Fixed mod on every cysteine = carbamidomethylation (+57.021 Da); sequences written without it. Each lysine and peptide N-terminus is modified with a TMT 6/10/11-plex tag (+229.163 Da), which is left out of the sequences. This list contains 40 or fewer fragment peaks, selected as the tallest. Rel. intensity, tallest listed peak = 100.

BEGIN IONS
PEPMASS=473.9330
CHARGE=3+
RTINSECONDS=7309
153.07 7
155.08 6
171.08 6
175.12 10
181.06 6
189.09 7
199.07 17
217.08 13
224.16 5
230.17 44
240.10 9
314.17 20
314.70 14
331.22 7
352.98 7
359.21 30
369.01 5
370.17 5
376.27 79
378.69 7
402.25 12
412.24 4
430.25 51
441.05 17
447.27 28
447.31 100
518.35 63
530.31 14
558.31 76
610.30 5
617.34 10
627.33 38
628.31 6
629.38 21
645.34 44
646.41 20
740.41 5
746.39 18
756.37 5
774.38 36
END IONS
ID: EAQSEQAAK - 0.99
Modifications: only the fixed ones; Formula: C54[13C]8H104N14[15N]2O21; Monoisotopic mass: 1418.7771 Da; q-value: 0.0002; Species: Chlamydomonas reinhardtii; Neutral mass: 1418.777 Da
Fragment annotation:
447.31,y2
376.27,y1
558.31,b3
518.35,y3
430.25,b2
230.17,tag ion
645.34,b4
627.33,b4-H2O
774.38,b5
359.21,b1
629.38,y4-NH3
646.41,y4
746.39,a5
199.07,SE-H2O internal
530.31,a3
217.08,SE internal
402.25,a2
617.34,a4
331.22,a1
189.09,SE-CO internal
628.31,b4-NH3
756.37,b5-H2O
224.16,y2++
412.24,b2-H2O

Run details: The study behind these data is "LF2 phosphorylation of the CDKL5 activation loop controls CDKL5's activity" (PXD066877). The sample is from Chlamydomonas reinhardtii. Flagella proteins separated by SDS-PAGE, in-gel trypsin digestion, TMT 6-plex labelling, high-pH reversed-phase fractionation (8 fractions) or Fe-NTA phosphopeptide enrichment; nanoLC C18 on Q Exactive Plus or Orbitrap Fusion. Sample details: method: TMT 6-plex, Q Exactive Plus. Protease used: trypsin. The technique used to fragment the peptides was HCD.